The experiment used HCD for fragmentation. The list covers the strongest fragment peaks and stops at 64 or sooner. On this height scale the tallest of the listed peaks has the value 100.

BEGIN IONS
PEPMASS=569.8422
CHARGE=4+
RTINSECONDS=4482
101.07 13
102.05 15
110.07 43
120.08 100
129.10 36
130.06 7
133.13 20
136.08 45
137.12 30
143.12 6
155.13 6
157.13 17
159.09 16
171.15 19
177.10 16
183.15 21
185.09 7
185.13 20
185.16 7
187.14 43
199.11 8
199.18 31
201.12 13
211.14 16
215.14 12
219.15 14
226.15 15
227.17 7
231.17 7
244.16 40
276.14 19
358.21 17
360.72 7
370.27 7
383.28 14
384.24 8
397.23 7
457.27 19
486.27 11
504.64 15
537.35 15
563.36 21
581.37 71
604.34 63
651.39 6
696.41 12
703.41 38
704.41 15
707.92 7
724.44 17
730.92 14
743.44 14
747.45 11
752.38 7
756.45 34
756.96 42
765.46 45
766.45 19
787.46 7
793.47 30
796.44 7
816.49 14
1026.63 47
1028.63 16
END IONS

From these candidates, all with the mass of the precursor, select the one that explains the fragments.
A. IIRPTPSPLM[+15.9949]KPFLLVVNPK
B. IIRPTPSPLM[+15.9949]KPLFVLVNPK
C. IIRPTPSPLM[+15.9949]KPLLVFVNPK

(C)
A count of matched b and y ions gives 12 for A, 13 for B and 15 for C.

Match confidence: very high
Peaks accounted for: imm. F = 120.08 | y1-H2O+ = 129.10 | PL-CO internal = 183.15 | PS internal = 185.09 | PT internal = 199.11 | a2+ = 199.18 | PL internal = 211.14 | y2-H2O+ = 226.15 | b2+ = 227.17 | y2+ = 244.16 | M[+15.9949]K internal = 276.14 | y3+ = 358.21 | b3+ = 383.28 | y4+ = 457.27 | PLM[+15.9949]K internal = 486.27 | y13+++ = 504.64 | b5-H2O+ = 563.36 | b5+ = 581.37 | y5+ = 604.34 | y11++ = 651.39 | PLM[+15.9949]KPL internal = 696.41 | y6+ = 703.41 | y12++ = 707.92 | b7-H2O+ = 747.45 | y13++ = 756.45 | y13++ M+1 = 756.96 | b7+ = 765.46 | y7+ = 816.49 | y9+ = 1026.63